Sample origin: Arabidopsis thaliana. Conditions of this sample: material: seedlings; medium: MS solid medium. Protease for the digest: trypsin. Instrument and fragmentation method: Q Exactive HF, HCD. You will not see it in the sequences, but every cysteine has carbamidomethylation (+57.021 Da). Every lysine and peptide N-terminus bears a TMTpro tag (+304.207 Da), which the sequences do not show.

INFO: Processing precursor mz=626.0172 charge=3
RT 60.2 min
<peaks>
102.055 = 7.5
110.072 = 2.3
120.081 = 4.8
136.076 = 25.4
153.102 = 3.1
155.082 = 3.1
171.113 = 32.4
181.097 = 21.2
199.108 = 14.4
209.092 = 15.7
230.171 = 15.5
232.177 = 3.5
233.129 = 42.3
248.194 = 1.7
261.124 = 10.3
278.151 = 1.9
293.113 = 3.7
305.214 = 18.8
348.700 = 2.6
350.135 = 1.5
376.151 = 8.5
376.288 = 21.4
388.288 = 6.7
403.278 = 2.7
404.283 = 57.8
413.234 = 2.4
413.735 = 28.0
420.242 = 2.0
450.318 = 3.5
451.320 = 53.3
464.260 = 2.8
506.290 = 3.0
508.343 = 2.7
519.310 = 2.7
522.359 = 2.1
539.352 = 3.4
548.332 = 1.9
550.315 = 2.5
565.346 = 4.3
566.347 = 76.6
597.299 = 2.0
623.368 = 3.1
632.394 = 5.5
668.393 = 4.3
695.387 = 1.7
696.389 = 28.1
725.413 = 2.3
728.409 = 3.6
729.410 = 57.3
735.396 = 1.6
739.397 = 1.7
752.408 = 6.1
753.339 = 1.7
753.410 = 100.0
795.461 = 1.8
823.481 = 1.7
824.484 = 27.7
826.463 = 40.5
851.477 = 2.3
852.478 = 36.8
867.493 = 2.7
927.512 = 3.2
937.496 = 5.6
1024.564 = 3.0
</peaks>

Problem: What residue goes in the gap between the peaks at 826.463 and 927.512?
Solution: A difference of 101.049 is observed; it matches threonine (T), residue mass 101.048.

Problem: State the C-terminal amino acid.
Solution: Lysine, symbol K.

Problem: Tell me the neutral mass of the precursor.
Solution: That works out to 1875.030 Da: (m/z − 1.00728) × 3.

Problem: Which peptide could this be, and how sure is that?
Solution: VYEGVPTPYDK
Assignment confidence: 0.99

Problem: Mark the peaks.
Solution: 102.055 imm E, 136.076 imm Y, 171.113 int. PT-CO, 181.097 int. PT-H2O, 199.108 int. PT, 233.129 int. PY-CO, 261.124 int. PY, 293.113 int. YE, 305.214 intact tag, 350.135 int. YEG, 376.151 int. PYD, 376.288 a1, 404.283 b1, 413.735 y4++, 451.320 y1, 464.260 y5++, 539.352 a2, 548.332 y2-H2O, 566.347 y2, 668.393 a3, 696.389 b3, 725.413 a4, 729.410 y3, 735.396 b4-H2O, 753.410 b4, 824.484 a5, 826.463 y4, 852.478 b5, 927.512 y5, 1024.564 y6

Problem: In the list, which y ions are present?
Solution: y1, y2, y3, y4, y5 and y6.

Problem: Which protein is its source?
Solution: Large ribosomal subunit protein uL13w (RPL13AD, Q9FKC0), residues 109 to 119; it is shared, with other genes numbering 1.